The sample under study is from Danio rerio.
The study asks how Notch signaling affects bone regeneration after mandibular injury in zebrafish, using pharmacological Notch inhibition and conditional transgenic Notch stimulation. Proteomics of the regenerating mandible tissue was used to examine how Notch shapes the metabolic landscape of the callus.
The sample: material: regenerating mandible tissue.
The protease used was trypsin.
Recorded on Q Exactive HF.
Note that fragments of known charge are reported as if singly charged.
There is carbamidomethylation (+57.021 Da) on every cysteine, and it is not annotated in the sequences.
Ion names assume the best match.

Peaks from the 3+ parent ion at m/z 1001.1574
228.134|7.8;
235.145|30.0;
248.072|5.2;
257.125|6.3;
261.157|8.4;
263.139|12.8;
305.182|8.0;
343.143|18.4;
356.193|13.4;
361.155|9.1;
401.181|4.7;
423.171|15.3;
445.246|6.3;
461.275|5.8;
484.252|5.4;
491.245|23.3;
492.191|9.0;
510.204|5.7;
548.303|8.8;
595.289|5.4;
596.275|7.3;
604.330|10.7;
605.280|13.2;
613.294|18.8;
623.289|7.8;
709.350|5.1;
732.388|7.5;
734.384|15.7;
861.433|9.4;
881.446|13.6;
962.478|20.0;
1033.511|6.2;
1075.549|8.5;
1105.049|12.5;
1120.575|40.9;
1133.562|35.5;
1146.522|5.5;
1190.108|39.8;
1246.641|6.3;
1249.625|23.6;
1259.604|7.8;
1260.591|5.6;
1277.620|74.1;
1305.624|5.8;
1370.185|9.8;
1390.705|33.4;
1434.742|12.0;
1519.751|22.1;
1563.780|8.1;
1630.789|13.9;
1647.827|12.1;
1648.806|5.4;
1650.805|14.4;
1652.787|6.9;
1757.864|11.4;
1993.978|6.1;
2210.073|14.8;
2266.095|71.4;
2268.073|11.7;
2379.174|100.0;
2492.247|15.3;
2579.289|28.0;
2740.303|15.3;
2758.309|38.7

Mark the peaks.
261.157  y_3+ +GGK
461.275  y_5+ +SL
548.303  y_6+ +S
734.384  y_7+ +W
881.446  y_8+ +F
1120.575  y_11+ +PAA
1249.625  y_12+ +E
1434.742  y_14+ +GK
1563.780  y_15+ +E
1650.805  y_16+ +S
1993.978  y_19+ +TEI
1105.049  y_22++ +GSA
2266.095  y_23+ +G
1133.562  y_23++
2379.174  y_24+ +L
1190.108  y_24++
2492.247  y_25+ +I
1246.641  y_25++
2579.289  y_26+ +S
1370.185  y_27++ +C
263.139  b_2+ +YV
423.171  b_3+ +C
510.204  b_4+ +S
623.289  b_5+ +I
2268.073  b_22+
709.350  y_14-NH3++
492.191  b_4-H2O+
605.280  b_5-H2O+
1305.624  b_25-H2O++
235.145  a_2+
595.289  a_5+
228.134  internal LGG
248.072  internal CS
343.143  internal CSI-H2O
361.155  internal CSI

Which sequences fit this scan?
  YVCSILGGSATEISEGKEPAAFWSSLGGK (prob. 0.99)